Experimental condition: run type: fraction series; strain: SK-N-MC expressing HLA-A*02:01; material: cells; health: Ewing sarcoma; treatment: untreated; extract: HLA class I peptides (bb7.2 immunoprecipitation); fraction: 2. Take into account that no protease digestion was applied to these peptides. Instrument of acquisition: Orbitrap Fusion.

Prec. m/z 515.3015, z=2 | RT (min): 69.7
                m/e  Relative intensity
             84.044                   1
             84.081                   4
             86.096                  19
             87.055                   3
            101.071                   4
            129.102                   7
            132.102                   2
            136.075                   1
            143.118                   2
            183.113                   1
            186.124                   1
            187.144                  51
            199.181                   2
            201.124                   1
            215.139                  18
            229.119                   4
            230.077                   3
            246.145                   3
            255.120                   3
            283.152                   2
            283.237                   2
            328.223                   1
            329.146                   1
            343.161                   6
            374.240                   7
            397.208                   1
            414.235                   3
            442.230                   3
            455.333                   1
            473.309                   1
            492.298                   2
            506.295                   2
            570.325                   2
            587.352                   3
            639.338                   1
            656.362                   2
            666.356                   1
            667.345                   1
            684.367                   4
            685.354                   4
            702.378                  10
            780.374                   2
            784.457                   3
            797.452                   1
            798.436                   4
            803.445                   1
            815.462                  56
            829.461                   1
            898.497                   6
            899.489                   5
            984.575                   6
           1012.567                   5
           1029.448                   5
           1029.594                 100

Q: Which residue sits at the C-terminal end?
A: Leucine or isoleucine [L/I].

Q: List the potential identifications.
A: {"TILDNVKNL": "99%"}

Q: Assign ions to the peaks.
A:
132.102  y1
246.145  y2
374.240  y3
473.309  y4
587.352  y5
702.378  y6
815.462  y7
215.139  b2
328.223  b3
656.362  b6
784.457  b7
898.497  b8
229.119  y2-NH3
570.325  y5-NH3
684.367  y6-H2O
685.354  y6-NH3
797.452  y7-H2O
798.436  y7-NH3
639.338  b6-NH3
187.144  a2
506.295  parent-H2O^2
1029.594  parent
230.077  internal-DN
329.146  internal-DNV
343.161  internal-LDN
442.230  internal-LDNV
84.081  K-NH3 immonium
86.096  L/I immonium
87.055  N immonium

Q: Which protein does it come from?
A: Transcriptional activator Myb (MYB, P10242), residues 381 to 389.